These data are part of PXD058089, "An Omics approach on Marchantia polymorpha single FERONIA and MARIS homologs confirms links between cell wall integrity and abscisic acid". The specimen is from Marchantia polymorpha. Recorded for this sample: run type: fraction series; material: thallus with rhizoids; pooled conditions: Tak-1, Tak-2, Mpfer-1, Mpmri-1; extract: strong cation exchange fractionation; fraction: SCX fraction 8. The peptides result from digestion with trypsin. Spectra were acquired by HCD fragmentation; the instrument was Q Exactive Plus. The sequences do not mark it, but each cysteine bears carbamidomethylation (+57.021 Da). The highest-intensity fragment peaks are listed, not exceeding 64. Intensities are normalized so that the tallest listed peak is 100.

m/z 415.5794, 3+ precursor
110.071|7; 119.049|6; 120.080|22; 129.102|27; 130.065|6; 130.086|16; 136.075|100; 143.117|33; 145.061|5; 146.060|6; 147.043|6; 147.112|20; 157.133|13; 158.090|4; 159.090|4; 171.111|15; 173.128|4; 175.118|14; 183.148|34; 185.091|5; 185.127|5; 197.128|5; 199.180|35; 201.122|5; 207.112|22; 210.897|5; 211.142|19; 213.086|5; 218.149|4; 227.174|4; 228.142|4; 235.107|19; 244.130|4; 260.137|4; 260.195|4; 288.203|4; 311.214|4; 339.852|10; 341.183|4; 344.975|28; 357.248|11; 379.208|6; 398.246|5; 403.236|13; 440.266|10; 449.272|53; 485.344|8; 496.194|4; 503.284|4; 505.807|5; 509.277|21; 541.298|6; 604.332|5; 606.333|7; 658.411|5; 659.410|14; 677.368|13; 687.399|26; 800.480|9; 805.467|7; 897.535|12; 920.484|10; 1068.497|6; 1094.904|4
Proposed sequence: YALPISN[Deamidated]KPIK
Confidence in the match: 98%
Alternatives: -
PTMs: deamidation on N7 | Elemental formula: C59H97N13O16 | Precursor error: -1.0 ppm | Backbone bonds with an ion: 8 of 10 | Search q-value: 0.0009 | Residues the ladder does not order: Y1-A2, S6-N7
Explained peaks: 129.102: y1-H2O; 130.086: y1-NH3; 136.075: imm. Y; 147.112: y1; 207.112: a2; 235.107: b2; 260.195: y2; 341.183: int N[Deamidated]KP; 357.248: y3; 440.266: y8-H2O++; 449.272: y8++; 485.344: y4; 505.807: y9++; 541.298: b10-NH3++; 687.399: y6; 800.480: y7; 897.535: y8